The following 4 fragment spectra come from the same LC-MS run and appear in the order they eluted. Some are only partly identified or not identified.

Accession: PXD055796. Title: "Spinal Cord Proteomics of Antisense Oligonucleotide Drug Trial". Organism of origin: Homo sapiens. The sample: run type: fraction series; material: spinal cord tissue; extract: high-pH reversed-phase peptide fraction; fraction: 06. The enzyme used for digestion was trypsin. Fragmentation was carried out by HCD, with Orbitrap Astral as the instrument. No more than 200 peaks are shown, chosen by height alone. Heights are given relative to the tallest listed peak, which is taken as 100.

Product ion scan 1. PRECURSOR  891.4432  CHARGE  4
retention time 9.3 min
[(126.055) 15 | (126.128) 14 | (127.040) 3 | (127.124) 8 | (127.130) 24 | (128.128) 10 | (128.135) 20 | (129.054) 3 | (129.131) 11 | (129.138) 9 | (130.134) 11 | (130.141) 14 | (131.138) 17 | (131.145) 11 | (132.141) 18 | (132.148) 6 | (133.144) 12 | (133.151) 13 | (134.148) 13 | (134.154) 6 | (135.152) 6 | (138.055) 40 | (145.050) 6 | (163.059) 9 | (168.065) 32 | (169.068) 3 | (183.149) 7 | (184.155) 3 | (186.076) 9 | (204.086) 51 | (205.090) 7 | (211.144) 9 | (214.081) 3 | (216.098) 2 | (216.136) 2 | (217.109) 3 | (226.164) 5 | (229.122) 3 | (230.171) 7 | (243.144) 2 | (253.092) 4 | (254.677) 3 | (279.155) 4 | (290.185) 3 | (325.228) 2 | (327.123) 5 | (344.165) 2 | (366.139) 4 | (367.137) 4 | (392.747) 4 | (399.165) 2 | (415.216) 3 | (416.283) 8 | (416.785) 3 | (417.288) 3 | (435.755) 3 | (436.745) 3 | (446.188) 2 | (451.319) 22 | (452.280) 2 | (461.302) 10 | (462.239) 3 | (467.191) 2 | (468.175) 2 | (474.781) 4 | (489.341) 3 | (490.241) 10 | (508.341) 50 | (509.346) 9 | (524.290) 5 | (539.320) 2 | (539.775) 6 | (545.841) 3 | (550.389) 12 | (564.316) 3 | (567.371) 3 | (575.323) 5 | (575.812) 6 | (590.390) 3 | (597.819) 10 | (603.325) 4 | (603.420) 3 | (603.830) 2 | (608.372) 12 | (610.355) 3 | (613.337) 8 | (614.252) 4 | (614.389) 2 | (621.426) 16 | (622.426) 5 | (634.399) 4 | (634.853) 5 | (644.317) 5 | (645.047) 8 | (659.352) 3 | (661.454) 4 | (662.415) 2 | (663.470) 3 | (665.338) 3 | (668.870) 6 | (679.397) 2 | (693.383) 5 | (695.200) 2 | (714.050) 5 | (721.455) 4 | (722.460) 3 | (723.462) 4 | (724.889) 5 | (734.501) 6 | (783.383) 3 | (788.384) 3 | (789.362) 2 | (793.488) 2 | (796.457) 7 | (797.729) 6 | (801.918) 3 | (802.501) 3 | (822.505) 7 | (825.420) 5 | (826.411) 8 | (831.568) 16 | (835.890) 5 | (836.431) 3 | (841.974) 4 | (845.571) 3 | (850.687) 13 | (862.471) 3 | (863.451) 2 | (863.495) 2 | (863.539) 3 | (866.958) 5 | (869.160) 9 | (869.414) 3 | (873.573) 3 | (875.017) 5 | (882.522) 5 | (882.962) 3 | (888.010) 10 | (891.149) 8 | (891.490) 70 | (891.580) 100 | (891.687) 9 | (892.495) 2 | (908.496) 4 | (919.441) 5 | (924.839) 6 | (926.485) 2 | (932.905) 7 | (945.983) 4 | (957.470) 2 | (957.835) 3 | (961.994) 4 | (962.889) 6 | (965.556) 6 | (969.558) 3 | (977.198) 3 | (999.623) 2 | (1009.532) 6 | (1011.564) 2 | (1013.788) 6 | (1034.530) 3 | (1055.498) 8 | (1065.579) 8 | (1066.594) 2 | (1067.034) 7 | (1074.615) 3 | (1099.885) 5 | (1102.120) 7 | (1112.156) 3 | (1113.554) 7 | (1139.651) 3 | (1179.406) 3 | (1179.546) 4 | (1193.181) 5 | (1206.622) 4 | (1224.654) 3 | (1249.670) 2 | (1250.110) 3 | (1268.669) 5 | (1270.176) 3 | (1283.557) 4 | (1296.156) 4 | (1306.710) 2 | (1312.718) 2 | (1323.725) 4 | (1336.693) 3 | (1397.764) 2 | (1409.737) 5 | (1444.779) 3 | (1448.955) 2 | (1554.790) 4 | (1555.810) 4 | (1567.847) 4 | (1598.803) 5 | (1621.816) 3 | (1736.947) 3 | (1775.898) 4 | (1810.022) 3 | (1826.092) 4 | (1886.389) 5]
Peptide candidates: no confident match

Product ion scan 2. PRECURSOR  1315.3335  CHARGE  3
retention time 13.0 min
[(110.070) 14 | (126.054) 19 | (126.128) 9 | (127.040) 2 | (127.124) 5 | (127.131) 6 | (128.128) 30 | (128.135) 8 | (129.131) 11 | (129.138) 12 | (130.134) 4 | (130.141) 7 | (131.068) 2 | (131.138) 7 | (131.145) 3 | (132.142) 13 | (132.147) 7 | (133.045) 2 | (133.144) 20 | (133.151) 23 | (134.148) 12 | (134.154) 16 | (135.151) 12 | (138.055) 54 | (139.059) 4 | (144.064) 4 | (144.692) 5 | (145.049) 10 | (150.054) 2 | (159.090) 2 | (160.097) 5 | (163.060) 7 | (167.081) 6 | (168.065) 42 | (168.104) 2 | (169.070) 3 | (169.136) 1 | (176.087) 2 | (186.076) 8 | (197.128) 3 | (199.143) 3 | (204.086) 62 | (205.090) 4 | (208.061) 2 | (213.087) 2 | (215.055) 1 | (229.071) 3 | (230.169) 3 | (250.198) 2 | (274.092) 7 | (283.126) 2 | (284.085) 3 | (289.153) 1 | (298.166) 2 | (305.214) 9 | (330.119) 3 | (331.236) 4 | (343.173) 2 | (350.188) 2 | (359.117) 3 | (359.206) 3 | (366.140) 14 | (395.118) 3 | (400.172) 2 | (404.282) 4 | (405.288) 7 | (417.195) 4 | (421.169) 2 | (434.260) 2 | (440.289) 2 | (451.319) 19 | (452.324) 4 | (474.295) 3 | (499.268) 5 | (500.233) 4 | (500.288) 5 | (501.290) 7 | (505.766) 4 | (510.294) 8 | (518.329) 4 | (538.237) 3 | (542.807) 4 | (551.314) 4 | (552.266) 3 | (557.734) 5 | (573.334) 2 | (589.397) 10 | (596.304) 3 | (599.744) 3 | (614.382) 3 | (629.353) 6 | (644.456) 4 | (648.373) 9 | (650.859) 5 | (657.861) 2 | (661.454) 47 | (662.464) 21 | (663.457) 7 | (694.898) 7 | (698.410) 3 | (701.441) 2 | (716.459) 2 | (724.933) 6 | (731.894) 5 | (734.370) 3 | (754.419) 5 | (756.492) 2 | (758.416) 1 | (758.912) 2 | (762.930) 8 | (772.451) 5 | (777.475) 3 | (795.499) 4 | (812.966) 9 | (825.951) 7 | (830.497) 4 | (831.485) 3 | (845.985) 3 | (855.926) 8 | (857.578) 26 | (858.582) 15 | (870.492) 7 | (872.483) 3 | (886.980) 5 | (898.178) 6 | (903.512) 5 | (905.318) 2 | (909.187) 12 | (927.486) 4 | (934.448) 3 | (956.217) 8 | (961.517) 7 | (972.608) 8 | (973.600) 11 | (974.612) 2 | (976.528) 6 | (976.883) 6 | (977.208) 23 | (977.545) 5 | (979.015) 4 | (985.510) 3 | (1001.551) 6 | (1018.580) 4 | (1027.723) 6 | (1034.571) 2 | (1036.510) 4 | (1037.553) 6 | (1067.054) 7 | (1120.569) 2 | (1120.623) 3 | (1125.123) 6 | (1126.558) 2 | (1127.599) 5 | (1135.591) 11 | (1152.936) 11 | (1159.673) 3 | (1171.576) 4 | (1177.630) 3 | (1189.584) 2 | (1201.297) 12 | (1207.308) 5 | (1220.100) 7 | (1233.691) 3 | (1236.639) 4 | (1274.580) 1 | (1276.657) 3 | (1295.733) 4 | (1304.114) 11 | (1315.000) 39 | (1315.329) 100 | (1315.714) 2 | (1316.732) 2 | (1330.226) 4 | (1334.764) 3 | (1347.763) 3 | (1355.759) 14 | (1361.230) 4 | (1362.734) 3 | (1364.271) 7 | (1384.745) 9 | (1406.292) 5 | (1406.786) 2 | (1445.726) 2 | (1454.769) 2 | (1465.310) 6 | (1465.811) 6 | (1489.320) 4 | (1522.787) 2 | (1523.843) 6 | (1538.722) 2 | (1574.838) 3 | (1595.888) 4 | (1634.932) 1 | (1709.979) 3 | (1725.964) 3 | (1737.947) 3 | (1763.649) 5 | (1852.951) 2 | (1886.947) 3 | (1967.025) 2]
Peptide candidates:
- [+304.2071]-VNVVN[+1216.4229]STLAEVHWDPVPLK[+304.2071] via the M+2 peak [0.90]
Peaks accounted for: immonium H (110.070), tag reporter (126.128), tag reporter (127.124), tag reporter (127.131), tag reporter (128.128), tag reporter (128.135), tag reporter (129.131), tag reporter (129.138), tag reporter (130.134), tag reporter (130.141), tag reporter (131.138), tag reporter (131.145), tag reporter (132.142), tag reporter (132.147), tag reporter (133.144), tag reporter (133.151), tag reporter (134.148), tag reporter (134.154), tag reporter (135.151), oxonium HexNAc fragment (138.055), oxonium HexNAc fragment M+1 (139.059), oxonium HexNAc fragment (144.064), oxonium HexNAc-2H2O (168.065), oxonium HexNAc-2H2O M+1 (169.070), oxonium HexNAc-H2O (186.076), internal-PV (197.128), internal-VV (199.143), oxonium HexNAc (204.086), oxonium HexNAc M+1 (205.090), internal-DP (213.087), cleaved tag (305.214), y3(2+) (331.236), oxonium HexHexNAc (366.140), b1 (404.282), y1 (451.319), y1 M+1 (452.324), b2-NH3 (501.290), b2 (518.329), internal-VHWD (538.237), a3 (589.397), y8(2+) (648.373), y3 (661.454), b5 (830.497), y5 (857.578), y5 M+1 (858.582), Y0(3+) (909.187), y6 (972.608), Y1(3+) (976.883), b7-NH3 (1001.551), b7 (1018.580), y8 (1295.733), y10 (1523.843)

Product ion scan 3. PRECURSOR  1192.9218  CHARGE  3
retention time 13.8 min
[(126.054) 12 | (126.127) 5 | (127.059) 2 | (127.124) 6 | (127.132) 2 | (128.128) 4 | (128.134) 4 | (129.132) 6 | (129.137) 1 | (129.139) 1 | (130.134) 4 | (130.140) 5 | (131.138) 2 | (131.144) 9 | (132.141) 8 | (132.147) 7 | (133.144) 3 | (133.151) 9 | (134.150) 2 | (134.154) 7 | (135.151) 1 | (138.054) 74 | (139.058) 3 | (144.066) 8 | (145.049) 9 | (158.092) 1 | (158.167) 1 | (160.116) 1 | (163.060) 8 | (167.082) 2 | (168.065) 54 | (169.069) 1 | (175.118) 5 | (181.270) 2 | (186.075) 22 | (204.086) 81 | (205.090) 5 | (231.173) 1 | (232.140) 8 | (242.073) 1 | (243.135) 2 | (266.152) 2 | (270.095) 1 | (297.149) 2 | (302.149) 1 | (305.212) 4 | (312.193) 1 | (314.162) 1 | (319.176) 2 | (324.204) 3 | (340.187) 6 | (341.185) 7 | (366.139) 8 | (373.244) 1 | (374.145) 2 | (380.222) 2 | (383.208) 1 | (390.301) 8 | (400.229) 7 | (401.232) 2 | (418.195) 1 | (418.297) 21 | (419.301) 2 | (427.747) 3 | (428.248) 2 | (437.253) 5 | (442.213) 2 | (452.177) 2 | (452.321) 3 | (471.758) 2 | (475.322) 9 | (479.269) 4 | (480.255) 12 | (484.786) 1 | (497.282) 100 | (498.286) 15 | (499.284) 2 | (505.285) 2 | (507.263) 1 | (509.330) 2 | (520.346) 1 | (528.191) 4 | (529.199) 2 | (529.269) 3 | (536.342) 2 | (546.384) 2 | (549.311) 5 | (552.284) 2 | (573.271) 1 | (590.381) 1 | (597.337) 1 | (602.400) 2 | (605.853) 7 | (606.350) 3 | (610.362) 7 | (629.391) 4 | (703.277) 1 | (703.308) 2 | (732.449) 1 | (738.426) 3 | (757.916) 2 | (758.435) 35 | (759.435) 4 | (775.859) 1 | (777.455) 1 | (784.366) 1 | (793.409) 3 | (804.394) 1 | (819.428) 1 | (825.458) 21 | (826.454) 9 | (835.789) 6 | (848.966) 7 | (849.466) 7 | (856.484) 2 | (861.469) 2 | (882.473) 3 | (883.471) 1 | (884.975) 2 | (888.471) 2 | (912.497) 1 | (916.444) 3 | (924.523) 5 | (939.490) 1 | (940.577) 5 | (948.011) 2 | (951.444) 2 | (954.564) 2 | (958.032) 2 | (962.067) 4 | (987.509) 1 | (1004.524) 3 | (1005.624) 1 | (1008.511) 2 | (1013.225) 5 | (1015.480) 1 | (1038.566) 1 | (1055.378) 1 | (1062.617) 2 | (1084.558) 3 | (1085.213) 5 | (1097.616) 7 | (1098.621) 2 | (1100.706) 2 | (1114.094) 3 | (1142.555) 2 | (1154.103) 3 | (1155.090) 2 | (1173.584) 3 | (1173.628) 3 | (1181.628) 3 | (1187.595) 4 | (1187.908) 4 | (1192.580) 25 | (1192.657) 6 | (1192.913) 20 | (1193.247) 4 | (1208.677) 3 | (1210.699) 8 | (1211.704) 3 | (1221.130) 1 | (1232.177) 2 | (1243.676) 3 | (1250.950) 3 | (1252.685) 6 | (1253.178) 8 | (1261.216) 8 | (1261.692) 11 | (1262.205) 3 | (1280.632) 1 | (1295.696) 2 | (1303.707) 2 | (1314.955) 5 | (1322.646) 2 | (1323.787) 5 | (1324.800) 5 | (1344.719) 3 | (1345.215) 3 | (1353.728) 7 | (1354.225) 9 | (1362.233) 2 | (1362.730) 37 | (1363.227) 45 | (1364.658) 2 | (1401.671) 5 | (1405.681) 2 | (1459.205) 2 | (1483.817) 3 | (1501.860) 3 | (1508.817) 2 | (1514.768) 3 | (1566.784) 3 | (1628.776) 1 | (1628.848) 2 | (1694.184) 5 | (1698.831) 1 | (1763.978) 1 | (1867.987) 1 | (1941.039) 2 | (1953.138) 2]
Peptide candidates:
- [+304.2071]-IGPGEPLELLC[+57.0215]N[+1054.3700]VSGALPPAGR via the M+1 peak [0.90]
Peaks accounted for: tag reporter (126.127), tag reporter (127.124), tag reporter (127.132), tag reporter (128.128), tag reporter (128.134), tag reporter (129.132), tag reporter (129.137), tag reporter (129.139), tag reporter (130.134), tag reporter (130.140), tag reporter (131.138), tag reporter (131.144), tag reporter (132.141), tag reporter (132.147), tag reporter (133.144), tag reporter (133.151), tag reporter (134.150), tag reporter (134.154), tag reporter (135.151), oxonium HexNAc fragment (138.054), oxonium HexNAc fragment M+1 (139.058), oxonium HexNAc fragment (144.066), oxonium HexNAc-2H2O (168.065), oxonium HexNAc-2H2O M+1 (169.069), y1 (175.118), oxonium HexNAc-H2O (186.075), oxonium HexNAc (204.086), oxonium HexNAc M+1 (205.090), y2 (232.140), internal-LE (243.135), internal-PPA (266.152), cleaved tag (305.212), internal-EPL (340.187), oxonium HexHexNAc (366.139), a1 (390.301), y4 (400.229), y4 M+1 (401.232), b1 (418.297), b1 M+1 (419.301), b2 (475.322), y5-NH3 (480.255), y5 (497.282), y5 M+1 (498.286), oxonium Hex2HexNAc (528.191), oxonium Hex2HexNAc M+1 (529.199), y6 (610.362), b4 (629.391), y8 (738.426), b5 (758.435), b5 M+1 (759.435), y9 (825.458), y9 M+1 (826.454), y17(2+) (882.473), y10 (924.523), Y4(3+) (1084.558), b8 (1097.616), b8 M+1 (1098.621), parent(3+) (1192.580), parent(3+) M+1 (1192.913), parent(3+) M+2 (1193.247), b9 (1210.699), b9 M+1 (1211.704), b10 (1323.787), b10 M+1 (1324.800), Y1(2+) (1362.730), Y1(2+) M+1 (1363.227), b11 (1483.817)

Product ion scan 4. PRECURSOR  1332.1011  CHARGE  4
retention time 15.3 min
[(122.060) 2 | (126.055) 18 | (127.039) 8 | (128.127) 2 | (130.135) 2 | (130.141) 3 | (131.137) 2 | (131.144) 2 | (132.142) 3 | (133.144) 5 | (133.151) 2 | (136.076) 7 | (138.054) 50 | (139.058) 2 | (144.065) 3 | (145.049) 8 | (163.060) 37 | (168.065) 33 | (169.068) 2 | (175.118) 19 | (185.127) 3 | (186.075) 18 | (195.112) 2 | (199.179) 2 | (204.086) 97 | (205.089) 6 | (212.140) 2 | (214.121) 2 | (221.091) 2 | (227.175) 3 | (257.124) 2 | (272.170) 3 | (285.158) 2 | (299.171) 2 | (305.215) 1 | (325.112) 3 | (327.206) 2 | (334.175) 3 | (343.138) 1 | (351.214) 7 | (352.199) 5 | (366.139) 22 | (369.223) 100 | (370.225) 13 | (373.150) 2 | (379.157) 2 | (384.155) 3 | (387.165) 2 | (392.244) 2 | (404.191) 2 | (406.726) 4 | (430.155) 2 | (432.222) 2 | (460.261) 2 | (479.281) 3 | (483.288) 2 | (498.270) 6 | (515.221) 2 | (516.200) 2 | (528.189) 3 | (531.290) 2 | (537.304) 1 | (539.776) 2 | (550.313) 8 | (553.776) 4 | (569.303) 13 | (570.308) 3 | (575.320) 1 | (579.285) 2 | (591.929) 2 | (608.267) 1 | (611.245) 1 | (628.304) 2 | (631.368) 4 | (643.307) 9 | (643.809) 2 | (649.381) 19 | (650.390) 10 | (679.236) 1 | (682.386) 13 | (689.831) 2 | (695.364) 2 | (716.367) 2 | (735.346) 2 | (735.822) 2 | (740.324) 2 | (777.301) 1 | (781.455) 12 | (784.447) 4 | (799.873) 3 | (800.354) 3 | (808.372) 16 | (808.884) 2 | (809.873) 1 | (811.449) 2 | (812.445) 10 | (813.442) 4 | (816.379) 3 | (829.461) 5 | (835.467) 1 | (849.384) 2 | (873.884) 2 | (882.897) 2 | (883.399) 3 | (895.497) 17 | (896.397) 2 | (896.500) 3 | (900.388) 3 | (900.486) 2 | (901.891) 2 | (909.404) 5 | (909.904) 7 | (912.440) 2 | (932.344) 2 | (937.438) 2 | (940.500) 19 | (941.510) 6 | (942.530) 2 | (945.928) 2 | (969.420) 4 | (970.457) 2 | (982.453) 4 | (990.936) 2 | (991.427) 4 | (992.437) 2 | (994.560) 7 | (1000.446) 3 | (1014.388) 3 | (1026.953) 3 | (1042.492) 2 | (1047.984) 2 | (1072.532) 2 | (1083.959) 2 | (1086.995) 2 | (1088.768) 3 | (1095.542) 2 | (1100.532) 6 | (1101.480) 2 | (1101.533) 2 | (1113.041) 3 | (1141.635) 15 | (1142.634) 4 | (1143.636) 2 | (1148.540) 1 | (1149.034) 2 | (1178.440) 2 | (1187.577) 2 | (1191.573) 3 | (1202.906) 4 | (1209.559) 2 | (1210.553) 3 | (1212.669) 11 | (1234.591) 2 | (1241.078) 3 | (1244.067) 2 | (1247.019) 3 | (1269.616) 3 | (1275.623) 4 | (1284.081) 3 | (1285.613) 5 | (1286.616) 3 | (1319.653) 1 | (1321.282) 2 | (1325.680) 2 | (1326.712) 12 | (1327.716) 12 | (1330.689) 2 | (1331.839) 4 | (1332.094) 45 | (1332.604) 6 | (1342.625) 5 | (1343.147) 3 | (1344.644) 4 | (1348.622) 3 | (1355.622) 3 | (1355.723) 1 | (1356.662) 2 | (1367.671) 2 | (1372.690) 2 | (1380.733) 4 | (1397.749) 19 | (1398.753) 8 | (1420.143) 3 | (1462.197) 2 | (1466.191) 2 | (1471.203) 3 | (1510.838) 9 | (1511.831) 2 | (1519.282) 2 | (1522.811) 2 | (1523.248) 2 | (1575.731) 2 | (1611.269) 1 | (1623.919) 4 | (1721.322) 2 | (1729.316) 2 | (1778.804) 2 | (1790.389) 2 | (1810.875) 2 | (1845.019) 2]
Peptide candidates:
- [+304.2071]-SSAVYQC[+57.0215]N[+1702.5813]ASNEYGYLLANAFVNVLAEPPR via the M+1 peak [0.90]
Peaks accounted for: tag reporter (128.127), tag reporter (130.135), tag reporter (130.141), tag reporter (131.137), tag reporter (131.144), tag reporter (132.142), tag reporter (133.144), tag reporter (133.151), immonium Y (136.076), oxonium HexNAc fragment (138.054), oxonium HexNAc fragment M+1 (139.058), oxonium HexNAc fragment (144.065), oxonium HexNAc-2H2O (168.065), oxonium HexNAc-2H2O M+1 (169.068), y1 (175.118), internal-LA (185.127), oxonium HexNAc-H2O (186.075), internal-PP (195.112), internal-LL-CO (199.179), oxonium HexNAc (204.086), oxonium HexNAc M+1 (205.089), internal-YG (221.091), internal-LL (227.175), internal-ANA (257.124), y2 (272.170), y5(2+) (285.158), internal-LAN (299.171), cleaved tag (305.215), internal-AVY (334.175), y3-H2O (351.214), y3-NH3 (352.199), oxonium HexHexNAc (366.139), y3 (369.223), y3 M+1 (370.225), internal-YGY (384.155), internal-ANAF (404.191), internal-NAFV (432.222), b2 (479.281), y4 (498.270), oxonium Hex2HexNAc (528.189), b3 (550.313), y5 (569.303), y5 M+1 (570.308), b4-H2O (631.368), b4 (649.381), b4 M+1 (650.390), y6 (682.386), y7 (781.455), a5 (784.447), b5 (812.445), b5 M+1 (813.442), y8 (895.497), y8 M+1 (896.500), b6 (940.500), b6 M+1 (941.510), y9 (994.560), a7 (1072.532), Y4(4+) (1088.768), b7 (1100.532), b7 M+1 (1101.533), y10 (1141.635), y10 M+1 (1142.634), y10 M+2 (1143.636), y11 (1212.669), Y1(3+) (1275.623), b9 (1285.613), b9 M+1 (1286.616), y12 (1326.712), y12 M+1 (1327.716), parent(4+) (1331.839), parent(4+) M+1 (1332.094), b10-NH3 (1355.622), y13-NH3 (1380.733), y13 (1397.749), y13 M+1 (1398.753), y14 (1510.838), y14 M+1 (1511.831), y15 (1623.919)